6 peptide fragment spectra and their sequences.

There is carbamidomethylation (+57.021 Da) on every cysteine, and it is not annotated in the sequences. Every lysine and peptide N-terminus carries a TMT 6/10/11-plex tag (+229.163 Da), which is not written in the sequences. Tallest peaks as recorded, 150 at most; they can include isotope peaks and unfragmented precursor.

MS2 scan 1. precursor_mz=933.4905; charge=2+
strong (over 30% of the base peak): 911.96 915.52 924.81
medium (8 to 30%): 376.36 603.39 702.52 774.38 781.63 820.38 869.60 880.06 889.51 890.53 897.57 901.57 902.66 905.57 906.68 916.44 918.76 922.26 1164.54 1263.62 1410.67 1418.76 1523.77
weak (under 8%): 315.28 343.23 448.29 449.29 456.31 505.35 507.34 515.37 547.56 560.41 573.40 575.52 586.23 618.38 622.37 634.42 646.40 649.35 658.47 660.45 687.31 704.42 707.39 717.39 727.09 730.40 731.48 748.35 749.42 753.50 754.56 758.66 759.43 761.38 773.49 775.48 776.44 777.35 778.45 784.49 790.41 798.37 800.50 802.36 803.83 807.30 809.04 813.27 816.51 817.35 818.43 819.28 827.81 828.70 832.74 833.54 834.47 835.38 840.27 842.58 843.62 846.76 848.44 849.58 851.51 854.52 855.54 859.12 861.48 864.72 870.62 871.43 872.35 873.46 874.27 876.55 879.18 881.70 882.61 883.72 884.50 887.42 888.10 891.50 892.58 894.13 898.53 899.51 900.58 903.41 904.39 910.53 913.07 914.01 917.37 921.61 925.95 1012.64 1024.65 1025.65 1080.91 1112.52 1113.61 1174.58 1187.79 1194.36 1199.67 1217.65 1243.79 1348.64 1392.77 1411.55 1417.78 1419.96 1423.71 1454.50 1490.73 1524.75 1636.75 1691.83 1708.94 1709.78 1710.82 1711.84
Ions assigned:
mz,ion
649.35,y6
778.45,y7
922.26,y9
1164.54,y11
1263.62,y12
1410.67,y13
1523.77,y14
456.31,b2
603.39,b3
702.52,b4
816.51,b5
1217.65,b9
1691.83,b14
761.38,y7-NH3
1199.67,b9-H2O
315.28,a1
575.52,a3
924.81,prec-H2O 2+
817.35,b5 M+1
1411.55,y13 M+1
1524.75,y14 M+1
Top hit: ILFVNQGSEMASQGR (confident)
Modifications: only the fixed ones; Calculated mass: 1864.9668 Da; Mass error: -0.2 ppm

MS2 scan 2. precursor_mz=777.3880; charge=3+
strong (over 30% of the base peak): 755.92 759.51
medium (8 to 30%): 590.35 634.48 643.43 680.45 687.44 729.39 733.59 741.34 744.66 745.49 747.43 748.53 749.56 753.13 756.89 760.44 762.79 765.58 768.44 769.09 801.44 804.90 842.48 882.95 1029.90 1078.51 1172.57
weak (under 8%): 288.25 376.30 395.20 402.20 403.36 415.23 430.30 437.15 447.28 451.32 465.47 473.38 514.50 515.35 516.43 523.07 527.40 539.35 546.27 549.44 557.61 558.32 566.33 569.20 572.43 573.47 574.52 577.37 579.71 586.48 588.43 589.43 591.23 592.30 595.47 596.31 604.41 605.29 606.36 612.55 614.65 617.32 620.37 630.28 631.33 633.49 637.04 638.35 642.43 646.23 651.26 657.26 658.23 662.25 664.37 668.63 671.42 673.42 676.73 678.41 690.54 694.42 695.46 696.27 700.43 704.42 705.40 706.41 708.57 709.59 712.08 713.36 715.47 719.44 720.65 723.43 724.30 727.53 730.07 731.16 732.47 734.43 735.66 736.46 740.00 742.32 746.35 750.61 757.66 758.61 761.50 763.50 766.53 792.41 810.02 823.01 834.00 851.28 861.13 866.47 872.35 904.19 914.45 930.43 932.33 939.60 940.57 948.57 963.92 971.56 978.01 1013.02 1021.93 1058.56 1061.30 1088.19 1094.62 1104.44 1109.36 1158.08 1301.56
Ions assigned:
mz,ion
288.25,y2
451.32,y3
566.33,y4
729.39,y5
842.48,y6
971.56,y7
1058.56,y8
1172.57,y9
1301.56,y10
415.23,b2
930.43,b7
680.45,b11 2+
801.44,b13 2+
882.95,b14 2+
1078.51,b17 2+
769.09,y13-H2O 2+
759.51,b5-NH3
748.53,a5
760.44,b5-NH3 M+1
Top hit: GQTPYPGVENSEIYDYLR (confident)
Modifications: only the fixed ones; Calculated mass: 2329.1429 Da; Mass error: -0.3 ppm

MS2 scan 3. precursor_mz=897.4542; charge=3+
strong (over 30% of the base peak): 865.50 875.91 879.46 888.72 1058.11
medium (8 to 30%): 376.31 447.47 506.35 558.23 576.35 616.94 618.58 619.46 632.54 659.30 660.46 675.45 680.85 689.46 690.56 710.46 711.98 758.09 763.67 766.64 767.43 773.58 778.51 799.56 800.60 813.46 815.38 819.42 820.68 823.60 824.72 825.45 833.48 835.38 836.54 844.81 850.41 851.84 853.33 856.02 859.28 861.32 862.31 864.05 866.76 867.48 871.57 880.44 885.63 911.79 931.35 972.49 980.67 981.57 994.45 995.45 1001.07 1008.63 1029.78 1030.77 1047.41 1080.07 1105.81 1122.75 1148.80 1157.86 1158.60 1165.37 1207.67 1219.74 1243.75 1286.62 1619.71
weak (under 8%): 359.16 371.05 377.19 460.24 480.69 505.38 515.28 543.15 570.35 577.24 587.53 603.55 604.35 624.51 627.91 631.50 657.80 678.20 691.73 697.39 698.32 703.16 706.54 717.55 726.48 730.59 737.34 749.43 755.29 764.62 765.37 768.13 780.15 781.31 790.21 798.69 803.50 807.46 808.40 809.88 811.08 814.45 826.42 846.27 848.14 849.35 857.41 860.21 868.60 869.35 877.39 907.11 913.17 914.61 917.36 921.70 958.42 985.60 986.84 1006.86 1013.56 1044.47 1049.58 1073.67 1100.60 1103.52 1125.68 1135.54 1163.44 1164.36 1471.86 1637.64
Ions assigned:
mz,ion
376.31,y1
447.47,y2
576.35,y3
675.45,y4
803.50,y5
1219.74,y9
1001.07,y16 2+
972.49,b7
1158.60,b8
1286.62,b9
1471.86,b11
1008.63,b16 2+
1058.11,b17 2+
1122.75,b18 2+
515.28,a3
577.24,y3 M+1
Top hit: DTPFPNAWQGQGEETQVEAK (fairly confident)
Modifications: only the fixed ones; Calculated mass: 2689.3390 Da; Mass error: +0.7 ppm

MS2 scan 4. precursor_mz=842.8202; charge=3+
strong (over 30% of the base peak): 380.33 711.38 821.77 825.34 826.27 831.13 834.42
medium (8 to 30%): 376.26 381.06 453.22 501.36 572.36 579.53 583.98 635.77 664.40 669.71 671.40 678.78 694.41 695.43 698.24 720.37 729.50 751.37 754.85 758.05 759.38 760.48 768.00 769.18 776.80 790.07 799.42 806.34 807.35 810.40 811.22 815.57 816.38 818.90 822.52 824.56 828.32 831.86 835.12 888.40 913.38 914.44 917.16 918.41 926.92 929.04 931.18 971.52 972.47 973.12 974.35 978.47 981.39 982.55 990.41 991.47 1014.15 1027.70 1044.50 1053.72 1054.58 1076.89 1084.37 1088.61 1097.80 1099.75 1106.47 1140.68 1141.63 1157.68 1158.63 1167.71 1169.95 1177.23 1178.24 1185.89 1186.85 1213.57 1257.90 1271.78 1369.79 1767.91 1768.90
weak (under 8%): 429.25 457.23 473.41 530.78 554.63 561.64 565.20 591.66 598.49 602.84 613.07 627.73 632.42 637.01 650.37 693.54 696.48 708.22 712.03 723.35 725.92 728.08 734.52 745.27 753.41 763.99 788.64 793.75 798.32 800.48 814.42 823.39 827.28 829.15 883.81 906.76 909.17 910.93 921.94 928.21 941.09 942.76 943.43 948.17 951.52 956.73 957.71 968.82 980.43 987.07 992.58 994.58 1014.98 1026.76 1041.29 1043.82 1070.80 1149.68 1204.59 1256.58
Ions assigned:
mz,ion
759.38,y5
380.33,y5 2+
1157.68,y8
579.53,y8 2+
751.37,y11 2+
501.36,b3
572.36,b4
671.40,b5
799.42,b6
1026.76,b9
1256.58,b11
1369.79,b12
1767.91,b15
473.41,a3
913.38,b8 or b16 2+
760.48,y5 M+1
800.48,b6 M+1
Top hit: SAIAVQGGLTELPWDGGLKR (fairly confident)
Modifications: only the fixed ones; Calculated mass: 2525.4372 Da; Mass error: +0.6 ppm

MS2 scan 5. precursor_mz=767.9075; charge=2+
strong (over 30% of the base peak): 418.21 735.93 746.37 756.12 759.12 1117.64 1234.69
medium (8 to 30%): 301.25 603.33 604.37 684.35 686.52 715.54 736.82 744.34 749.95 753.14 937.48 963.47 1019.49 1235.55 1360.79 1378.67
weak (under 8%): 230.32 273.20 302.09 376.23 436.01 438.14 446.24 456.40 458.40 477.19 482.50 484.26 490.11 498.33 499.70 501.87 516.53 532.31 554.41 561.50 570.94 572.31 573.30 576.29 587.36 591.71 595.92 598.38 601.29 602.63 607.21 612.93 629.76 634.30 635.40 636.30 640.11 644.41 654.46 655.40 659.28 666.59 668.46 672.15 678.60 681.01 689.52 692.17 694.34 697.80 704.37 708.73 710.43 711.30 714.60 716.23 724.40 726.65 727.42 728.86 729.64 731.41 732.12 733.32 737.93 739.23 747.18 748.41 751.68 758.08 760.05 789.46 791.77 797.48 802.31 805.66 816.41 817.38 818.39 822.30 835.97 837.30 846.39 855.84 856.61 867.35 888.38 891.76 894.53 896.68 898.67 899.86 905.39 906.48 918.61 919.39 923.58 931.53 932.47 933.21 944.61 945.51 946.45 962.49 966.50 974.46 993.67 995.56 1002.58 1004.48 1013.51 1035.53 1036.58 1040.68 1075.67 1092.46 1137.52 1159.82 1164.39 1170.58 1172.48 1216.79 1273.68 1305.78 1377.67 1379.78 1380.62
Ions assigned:
mz,ion
418.21,y4
604.37,y6
937.48,y9
1036.58,y10
1234.69,y12
301.25,b1
598.38,b4
655.40,b5
931.53,b7
1002.58,b8
1117.64,b9
1273.68,b11
1360.79,b12
587.36,y6-NH3
1019.49,y10-NH3
759.12,prec-H2O 2+
1235.55,y12 M+1
Top hit: APTVGFEADVGSR (confident)
Modifications: only the fixed ones; Calculated mass: 1533.7990 Da; Mass error: +0.9 ppm

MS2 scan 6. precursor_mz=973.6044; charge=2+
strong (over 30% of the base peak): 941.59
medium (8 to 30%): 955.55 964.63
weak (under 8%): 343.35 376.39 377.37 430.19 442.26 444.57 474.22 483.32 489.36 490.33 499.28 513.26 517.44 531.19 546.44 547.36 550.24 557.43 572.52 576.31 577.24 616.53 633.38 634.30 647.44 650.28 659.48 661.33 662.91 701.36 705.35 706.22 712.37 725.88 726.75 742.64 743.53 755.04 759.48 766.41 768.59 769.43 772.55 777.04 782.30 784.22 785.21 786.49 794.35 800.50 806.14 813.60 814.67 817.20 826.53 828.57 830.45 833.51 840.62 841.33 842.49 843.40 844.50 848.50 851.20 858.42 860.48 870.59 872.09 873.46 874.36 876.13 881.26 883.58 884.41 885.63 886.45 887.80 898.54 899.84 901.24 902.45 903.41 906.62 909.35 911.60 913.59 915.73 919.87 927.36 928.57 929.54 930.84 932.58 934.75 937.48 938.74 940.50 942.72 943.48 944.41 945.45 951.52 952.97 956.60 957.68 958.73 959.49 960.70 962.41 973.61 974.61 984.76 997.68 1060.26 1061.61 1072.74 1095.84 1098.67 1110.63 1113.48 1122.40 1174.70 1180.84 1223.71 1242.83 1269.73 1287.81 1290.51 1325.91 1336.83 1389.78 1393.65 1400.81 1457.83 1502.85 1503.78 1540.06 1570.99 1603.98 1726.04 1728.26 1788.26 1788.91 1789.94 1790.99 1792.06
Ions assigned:
mz,ion
376.39,y1
546.44,y3
659.48,y4
772.55,y5
885.63,y6
557.43,b3
962.41,b6
1061.61,b7
1174.70,b8
1287.81,b9
1400.81,b10
945.45,b6-NH3
964.63,prec-H2O 2+
547.36,y3 M+1
886.45,y6 M+1
Top hit: LTLM(ox)EEVLLLGLK (fairly confident)
Modifications: oxidation on M4; Calculated mass: 1945.1939 Da; Mass error: +0.2 ppm

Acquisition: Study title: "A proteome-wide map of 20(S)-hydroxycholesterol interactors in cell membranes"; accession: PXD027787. The sample comes from Mus musculus. Biotinylated probe pulldowns from NIH3T3 cell lysates; on-bead reduction, alkylation and trypsin digestion; C18 stage-tip desalting; TMT6/TMT10 labelling or label-free; Orbitrap Eclipse with real-time search and Q Exactive HF. Sample details: strain: NIH3T3; material: cell lysate; extract: biotinylated 20(S)-hydroxycholesterol probe pulldown; method: TMT6plex labelling, real-time search. Protein cleavage by trypsin. The peptide ions were fragmented by CID. Fragment m/z values are accurate only to about 0.5.